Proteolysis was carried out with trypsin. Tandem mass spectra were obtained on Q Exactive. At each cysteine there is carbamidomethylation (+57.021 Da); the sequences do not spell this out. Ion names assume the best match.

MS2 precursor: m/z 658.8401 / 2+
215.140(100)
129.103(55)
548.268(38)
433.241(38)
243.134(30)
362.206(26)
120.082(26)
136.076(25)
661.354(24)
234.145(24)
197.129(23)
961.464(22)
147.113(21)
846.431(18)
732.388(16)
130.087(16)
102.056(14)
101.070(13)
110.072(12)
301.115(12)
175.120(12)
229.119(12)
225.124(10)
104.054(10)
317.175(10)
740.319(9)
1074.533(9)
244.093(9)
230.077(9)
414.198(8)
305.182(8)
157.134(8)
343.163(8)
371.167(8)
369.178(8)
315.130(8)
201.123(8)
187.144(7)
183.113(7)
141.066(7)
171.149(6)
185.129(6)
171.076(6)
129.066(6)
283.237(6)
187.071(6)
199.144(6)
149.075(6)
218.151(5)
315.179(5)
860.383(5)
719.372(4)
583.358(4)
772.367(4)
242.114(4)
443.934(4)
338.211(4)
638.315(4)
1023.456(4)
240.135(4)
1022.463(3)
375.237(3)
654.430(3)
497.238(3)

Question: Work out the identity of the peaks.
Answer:
m/z 101.070: internal-AG-28
m/z 102.056: a1
m/z 129.066: internal-AG
m/z 129.103: y1-18
m/z 130.087: y1-17
m/z 147.113: y1
m/z 157.134: internal-AI-28
m/z 185.129: internal-AI
m/z 187.071: internal-DA
m/z 201.123: internal-LD-28
m/z 215.140: a2
m/z 225.124: b2-18
m/z 229.119: internal-LD
m/z 230.077: internal-DN
m/z 234.145: y2
m/z 243.134: b2
m/z 244.093: internal-DAG
m/z 301.115: internal-DNA
m/z 305.182: y3
m/z 315.130: internal-DAGA
m/z 338.211: b3-18
m/z 343.163: internal-LDN
m/z 362.206: y4
m/z 414.198: internal-LDNA
m/z 433.241: y5
m/z 548.268: y6
m/z 638.315: b6-18
m/z 661.354: y7
m/z 732.388: y8
m/z 846.431: y9
m/z 961.464: y10
m/z 1074.533: y11

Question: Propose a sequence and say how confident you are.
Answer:
  ELLDNAIDAGASK (almost certain)

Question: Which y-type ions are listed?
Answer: y1, y2, y3, y4, y5, y6, y7, y8, y9, y10 and y11.